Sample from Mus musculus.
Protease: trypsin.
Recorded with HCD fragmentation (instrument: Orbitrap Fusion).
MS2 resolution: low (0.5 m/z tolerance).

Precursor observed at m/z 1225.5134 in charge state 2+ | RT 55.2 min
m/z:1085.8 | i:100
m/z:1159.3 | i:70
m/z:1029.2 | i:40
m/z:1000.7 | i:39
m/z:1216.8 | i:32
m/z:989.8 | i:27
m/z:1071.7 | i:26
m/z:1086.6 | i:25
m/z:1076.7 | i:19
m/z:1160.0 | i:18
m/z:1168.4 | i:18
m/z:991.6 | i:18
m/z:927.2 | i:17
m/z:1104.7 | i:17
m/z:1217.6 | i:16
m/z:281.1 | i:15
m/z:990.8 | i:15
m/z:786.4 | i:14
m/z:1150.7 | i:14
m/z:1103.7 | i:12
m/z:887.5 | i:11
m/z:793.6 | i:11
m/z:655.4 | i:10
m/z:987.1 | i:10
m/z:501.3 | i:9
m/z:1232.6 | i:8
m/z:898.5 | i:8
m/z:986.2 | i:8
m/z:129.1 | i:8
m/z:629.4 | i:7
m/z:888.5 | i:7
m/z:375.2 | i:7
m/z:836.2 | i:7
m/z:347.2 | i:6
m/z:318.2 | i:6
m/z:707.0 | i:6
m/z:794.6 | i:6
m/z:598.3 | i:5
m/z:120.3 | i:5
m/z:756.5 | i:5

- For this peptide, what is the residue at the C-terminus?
  Aspartate [D].

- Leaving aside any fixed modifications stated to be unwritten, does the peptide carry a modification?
  Nope.

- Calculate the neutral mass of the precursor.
  2449.012 Da, which is the difference m/z − 1.00728 multiplied by 2.

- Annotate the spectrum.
  281.1: y2
598.3: y5
655.4: y6
786.4: y7
501.3: b4
629.4: b5
887.5: b7
1103.7: b9
1232.6: b10
898.5: b15^2+
1000.7: b17^2+
1029.2: b18^2+
1085.8: b19^2+
1159.3: b20^2+
1216.8: parent-H2O^2+
120.3: imm(F)
888.5: b7 isotope

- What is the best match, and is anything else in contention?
  KDEKKEESEESDDDMGFGLFD, 99%

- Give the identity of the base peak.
  m/z 1085.8 is b19^2+: the first 19 residues (KDEKKEESEESDDDMGFGL), charge 2+.

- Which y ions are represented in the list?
  y2, y5, y6 and y7.